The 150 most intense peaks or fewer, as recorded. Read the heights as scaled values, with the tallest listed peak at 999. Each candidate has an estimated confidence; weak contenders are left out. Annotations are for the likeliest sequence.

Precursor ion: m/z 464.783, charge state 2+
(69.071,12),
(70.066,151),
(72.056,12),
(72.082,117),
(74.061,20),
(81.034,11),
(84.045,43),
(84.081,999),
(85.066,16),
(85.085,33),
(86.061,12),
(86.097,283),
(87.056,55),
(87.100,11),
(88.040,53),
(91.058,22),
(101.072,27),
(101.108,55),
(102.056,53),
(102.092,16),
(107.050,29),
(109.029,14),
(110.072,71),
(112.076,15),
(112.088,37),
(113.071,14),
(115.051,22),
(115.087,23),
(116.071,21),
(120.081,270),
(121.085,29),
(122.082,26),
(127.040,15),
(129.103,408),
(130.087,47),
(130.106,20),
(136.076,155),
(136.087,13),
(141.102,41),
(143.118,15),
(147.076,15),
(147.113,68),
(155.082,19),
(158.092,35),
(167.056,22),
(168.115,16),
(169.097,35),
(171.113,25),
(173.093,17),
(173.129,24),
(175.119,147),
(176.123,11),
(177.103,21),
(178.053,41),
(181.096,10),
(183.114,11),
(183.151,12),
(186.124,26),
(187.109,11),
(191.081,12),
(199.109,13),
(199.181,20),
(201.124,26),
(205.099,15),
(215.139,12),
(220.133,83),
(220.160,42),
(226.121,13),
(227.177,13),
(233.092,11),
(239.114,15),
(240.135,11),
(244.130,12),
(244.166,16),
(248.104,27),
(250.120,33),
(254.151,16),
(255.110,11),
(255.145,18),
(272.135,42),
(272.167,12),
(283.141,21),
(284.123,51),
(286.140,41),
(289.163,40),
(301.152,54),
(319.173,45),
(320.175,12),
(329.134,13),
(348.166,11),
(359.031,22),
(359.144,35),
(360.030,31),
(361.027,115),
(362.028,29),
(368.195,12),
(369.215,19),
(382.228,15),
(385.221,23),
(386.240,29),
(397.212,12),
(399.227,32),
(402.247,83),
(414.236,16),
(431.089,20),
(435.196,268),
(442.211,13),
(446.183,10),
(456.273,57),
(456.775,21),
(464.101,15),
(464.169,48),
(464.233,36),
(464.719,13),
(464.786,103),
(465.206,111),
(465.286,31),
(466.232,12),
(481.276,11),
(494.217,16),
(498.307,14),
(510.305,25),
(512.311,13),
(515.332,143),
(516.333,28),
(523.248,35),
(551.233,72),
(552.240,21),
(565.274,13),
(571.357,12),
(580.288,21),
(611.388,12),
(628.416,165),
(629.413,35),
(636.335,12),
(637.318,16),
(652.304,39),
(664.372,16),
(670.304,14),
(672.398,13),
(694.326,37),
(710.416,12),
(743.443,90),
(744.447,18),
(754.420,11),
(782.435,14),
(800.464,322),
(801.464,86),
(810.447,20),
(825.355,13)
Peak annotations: K-17 immonium at 84.081 | y7 at 800.464 | L/I immonium at 86.097 | y5 at 628.416 | y1 at 175.119 | y4 at 515.332 | parent^2 at 464.786 | y6 at 743.443 | y7+i at 801.464 | y3 at 402.247 | parent-17^2 at 456.273 | N immonium at 87.056 | a1 at 101.108 | b3 at 301.152 | D immonium at 88.040 | b3-17 at 284.123 | y2-17 at 272.135 | internal-GDI at 286.140 | y2 at 289.163 | R-17 immonium at 112.088 | y5+i at 629.413 | y1-17 at 158.092 | b2-17 at 169.097 | K-17 immonium+i at 85.085 | internal-GDIL at 399.227 | parent^2+i at 465.286 | a4 at 386.240 | y4+i at 516.333 | b2 at 186.124 | y3-17 at 385.221 | b3-18 at 283.141 | parent-17^2+i at 456.775 | b7-17^2 at 369.215 | y6+i at 744.447 | b4 at 414.236 | b2-18 at 168.115 | y4-17 at 498.307 | b4-17^2 at 199.109 | b4-17 at 397.212 | y5-17 at 611.388 | L/I immonium+i at 87.100 | y1+i at 176.123
Top hit: KGDILLNR
Confidence: 99%
Alternative assignments: none in contention
Modifications: none
Theoretical neutral mass: 927.5502 Da
Intensity explained: 47%
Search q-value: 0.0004
Protein match: 26S proteasome regulatory subunit RPN7, putative (PF3D7_1129200, Q8II71)
Location: 376-383
Order not fixed by the main ion series: none

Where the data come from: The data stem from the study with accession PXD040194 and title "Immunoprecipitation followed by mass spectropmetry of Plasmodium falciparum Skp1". In terms of species, the sample is from Plasmodium falciparum 3D7. Cleavage enzyme: trypsin. Run on Q Exactive HF, fragmented with HCD.